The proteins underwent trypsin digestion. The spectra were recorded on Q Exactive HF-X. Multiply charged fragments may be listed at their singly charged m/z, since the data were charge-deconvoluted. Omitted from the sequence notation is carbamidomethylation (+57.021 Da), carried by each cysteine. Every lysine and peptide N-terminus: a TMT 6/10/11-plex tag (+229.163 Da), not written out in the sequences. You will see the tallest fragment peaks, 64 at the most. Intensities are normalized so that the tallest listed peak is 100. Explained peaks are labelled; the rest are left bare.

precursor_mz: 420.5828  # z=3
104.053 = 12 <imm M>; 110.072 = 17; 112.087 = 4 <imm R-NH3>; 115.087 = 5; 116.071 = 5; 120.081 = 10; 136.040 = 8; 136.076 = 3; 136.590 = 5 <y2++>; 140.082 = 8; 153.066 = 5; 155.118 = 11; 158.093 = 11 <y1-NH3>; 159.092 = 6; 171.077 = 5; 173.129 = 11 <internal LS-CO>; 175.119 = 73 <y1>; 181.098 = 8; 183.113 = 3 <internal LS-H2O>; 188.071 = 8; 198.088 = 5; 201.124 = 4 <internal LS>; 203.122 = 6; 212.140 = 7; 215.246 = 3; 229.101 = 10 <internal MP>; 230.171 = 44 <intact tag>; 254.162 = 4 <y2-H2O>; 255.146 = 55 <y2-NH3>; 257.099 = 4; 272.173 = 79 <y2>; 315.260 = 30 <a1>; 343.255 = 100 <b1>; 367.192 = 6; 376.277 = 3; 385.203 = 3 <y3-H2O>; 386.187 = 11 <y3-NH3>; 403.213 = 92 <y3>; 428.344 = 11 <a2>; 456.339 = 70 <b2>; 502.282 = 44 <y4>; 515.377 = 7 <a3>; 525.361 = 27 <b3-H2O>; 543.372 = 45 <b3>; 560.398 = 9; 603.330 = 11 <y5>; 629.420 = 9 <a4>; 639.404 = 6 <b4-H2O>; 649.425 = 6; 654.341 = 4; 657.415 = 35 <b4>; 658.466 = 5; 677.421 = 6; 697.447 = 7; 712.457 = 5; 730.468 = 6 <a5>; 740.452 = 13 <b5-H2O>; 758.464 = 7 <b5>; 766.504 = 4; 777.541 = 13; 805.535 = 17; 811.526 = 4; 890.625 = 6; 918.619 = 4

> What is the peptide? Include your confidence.
LLSNTVMPR
Chance of being right: 99%

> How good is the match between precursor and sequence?
The calculated m/z is 420.5830, so the error is -0.4 ppm.

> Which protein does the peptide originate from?
Catenin alpha-1 (CTNNA1, P35221), residues 578 to 586.

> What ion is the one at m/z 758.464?
Assignment for m/z 758.464: b5, i.e. the first 5 residues (LLSNT), charge 1+.